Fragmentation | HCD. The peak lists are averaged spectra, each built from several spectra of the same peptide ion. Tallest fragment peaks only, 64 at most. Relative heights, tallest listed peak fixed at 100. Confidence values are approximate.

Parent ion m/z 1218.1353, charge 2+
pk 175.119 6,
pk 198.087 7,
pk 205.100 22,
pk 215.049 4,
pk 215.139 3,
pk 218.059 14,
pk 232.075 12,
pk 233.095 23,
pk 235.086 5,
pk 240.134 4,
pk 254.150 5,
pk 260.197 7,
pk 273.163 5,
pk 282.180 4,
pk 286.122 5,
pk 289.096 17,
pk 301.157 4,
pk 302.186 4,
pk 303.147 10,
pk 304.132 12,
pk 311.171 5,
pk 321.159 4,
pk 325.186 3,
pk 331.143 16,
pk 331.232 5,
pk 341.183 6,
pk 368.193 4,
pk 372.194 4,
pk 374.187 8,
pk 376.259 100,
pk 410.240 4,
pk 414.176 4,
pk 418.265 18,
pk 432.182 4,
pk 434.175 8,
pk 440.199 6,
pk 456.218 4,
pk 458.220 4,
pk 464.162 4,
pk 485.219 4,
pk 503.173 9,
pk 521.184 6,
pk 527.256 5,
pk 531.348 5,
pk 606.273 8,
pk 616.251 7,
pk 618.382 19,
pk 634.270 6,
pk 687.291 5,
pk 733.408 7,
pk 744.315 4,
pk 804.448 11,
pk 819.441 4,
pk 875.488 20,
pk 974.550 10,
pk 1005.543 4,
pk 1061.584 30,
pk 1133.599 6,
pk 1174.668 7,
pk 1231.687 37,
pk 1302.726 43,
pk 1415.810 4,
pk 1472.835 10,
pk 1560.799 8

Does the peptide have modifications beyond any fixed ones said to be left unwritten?
Yes: oxidation on M6 and carbamidomethylation on C8.

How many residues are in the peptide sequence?
Residues: 24.

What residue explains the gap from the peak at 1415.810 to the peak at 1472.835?
The two peaks differ by 57.025; this matches glycine (G), residue mass 57.021.

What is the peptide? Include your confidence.
DVIRTM(ox)AC(cam)GIAGLSVAADSLSAIK, probability 99%

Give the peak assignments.
260.197	y(2)
289.096	internal AC(cam)G
331.143	internal C(cam)GI
331.232	y(3)
418.265	y(4)
531.348	y(5)
618.382	y(6)
733.408	y(7)
804.448	y(8)
875.488	y(9)
974.550	y(10)
1061.584	y(11)
1174.668	y(12)
1231.687	y(13)
1302.726	y(14)
1415.810	y(15)
1472.835	y(16)
1560.799	b(15)

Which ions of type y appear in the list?
y2, y3, y4, y5, y6, y7, y8, y9, y10, y11, y12, y13, y14, y15 and y16.

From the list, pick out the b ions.
b15.

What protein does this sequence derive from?
Formate acetyltransferase 1 (pflB, P09373), residues 518 to 541.